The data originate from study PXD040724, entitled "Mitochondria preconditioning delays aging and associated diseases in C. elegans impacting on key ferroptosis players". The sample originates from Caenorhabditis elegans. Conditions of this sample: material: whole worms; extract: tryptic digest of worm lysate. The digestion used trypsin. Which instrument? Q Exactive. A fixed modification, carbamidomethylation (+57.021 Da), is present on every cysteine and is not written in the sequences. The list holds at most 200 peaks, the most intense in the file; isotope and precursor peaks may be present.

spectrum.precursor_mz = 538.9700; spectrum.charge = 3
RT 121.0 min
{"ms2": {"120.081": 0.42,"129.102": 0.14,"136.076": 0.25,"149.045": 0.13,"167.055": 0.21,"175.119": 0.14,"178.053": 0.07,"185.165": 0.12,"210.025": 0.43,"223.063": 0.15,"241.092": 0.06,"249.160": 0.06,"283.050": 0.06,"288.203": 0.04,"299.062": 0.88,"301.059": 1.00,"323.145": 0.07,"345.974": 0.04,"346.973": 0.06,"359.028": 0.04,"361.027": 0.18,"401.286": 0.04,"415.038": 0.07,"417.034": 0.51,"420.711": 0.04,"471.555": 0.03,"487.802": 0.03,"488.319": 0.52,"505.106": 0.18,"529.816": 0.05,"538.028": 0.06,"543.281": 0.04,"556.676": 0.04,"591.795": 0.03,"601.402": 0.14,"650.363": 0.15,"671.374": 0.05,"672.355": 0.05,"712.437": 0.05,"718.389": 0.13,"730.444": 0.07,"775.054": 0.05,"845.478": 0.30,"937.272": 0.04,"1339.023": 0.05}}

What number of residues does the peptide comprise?
14 residues long.

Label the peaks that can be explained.
y1+ (175.12), y2+ (288.20), y3+ (401.29), y4+ (488.32), y5+ (601.40), b6+ (671.37), y6-H2O+ (712.44), y6+ (730.44), y7+ (845.48)

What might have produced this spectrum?
1. VNDKTLVDELSLIR (highly likely)

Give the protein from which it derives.
sphinganine-1-phosphate aldolase (spl-3, Q966E7), residues 528 to 541.

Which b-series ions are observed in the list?
b6.

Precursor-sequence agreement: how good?
A theoretical m/z of 538.9736 puts the error at -6.6 ppm.

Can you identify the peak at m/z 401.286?
Ion: y3+. m/z: 401.286. Corresponds to the last 3 residues (LIR), charge 1+.